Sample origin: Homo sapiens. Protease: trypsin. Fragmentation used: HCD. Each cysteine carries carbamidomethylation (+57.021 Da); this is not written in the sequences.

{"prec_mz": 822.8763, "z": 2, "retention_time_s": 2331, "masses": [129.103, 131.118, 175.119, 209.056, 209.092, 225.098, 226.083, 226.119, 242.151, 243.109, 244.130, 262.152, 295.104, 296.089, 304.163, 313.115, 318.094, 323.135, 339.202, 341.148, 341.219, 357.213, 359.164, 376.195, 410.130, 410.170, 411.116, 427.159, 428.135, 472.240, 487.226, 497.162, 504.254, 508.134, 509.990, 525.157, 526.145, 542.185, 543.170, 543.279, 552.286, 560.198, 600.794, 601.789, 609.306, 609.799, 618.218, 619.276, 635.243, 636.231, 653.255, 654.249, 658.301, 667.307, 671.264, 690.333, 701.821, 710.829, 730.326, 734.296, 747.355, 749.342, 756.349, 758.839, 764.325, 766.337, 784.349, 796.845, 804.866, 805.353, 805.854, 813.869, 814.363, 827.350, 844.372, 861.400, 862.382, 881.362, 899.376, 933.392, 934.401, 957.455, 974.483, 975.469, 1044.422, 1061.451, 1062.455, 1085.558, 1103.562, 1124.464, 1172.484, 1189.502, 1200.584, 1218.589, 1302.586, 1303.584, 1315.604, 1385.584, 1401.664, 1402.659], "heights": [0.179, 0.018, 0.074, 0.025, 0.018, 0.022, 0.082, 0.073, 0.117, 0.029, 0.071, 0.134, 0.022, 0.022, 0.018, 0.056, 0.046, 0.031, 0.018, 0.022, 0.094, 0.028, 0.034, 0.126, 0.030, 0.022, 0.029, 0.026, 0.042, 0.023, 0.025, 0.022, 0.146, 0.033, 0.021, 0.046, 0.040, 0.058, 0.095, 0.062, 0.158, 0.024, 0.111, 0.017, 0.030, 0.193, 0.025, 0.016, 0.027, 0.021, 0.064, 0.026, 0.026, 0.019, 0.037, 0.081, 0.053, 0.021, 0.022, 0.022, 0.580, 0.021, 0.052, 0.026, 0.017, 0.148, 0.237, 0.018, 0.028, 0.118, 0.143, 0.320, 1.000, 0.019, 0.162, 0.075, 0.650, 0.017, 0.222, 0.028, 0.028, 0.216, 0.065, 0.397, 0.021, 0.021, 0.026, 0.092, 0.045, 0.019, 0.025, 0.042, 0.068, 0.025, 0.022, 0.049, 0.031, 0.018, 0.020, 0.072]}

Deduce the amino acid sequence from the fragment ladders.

The precursor ion at m/z 822.8763 carries charge 2+, so its neutral mass is 1643.738 Da.

The y ions, taken from the C-terminus, build up from water plus a proton (19.018):
y1 175.119: +156.101 = R
y2 262.152: +87.033 = S
y3 376.195: +114.043 = N
y4 504.254: +128.059 = Q
y5 690.333: +186.079 = W
y6 747.355: +57.022 = G
y7 861.400: +114.045 = N
y8 974.483: +113.083 = L/I
Mass difference, last y ion to MH+: 670.26 = an open gap

b ladder, starting at 1.007 for a proton, read from the N-terminus:
b? 226.083: +225.076 = an open gap
b? 313.115: +87.032 = S
b? 543.170: +230.055 = perhaps D + D
b? 671.264: +128.094 = K
b? 784.349: +113.085 = L/I

Sequence with mass gaps: [225.076]S[230.055]KLNGWQNSR. I and L are not distinguished.

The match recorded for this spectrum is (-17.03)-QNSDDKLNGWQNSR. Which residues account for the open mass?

(-17.03)-QN accounts for the 225.076 gap (calc. 225.075).
DD accounts for the 230.055 gap (calc. 230.054).
The whole peptide comes to 1643.729 Da, against 1643.738 measured.

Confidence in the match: very high, 99%
Assigned peaks: prec-NH3^2 (814.363) | y(6) (747.355) | prec-H2O^2 (813.869) | b(7) (784.349) | y(8)-NH3 (957.455) | y(7)-NH3 (844.372) | b(7)-H2O (766.337) | y(4) (504.254) | y(2) (262.152) | y(3) (376.195) | y(10)-NH3^2 (600.794) | b(5) (543.170) | y(9)-NH3 (1085.558) | b(2) (226.083) | y(5) (690.333) | y(7) (861.400) | y(1) (175.119) | internal DK (244.130) | y(10)-NH3 (1200.584) | y(8) (974.483) | b(6)-H2O (653.255) | y(9)-NH3^2 (543.279) | b(3) (313.115) | y(12)-NH3^2 (701.821) | a(7) (756.349) | b(5)-H2O (525.157) | internal SDD (318.094) | b(5)-NH3 (526.145) | b(6) (671.264) | y(11)-NH3 (1315.604) | b(4)-H2O (410.130) | y(10)^2 (609.306) | internal QN (243.109) | b(4)-NH3 (411.116) | internal DKL (357.213) | y(13)-NH3^2 (758.839) | y(11)-NH3^2 (658.301) | b(2)-NH3 (209.056) | y(4)-NH3 (487.226) | internal DDKL (472.240) | y(6)-NH3 (730.326) | b(3)-H2O (295.104) | b(3)-NH3 (296.089) | y(12)-H2O (1401.664) | b(10)-NH3 (1124.464) | b(8)-NH3 (881.362)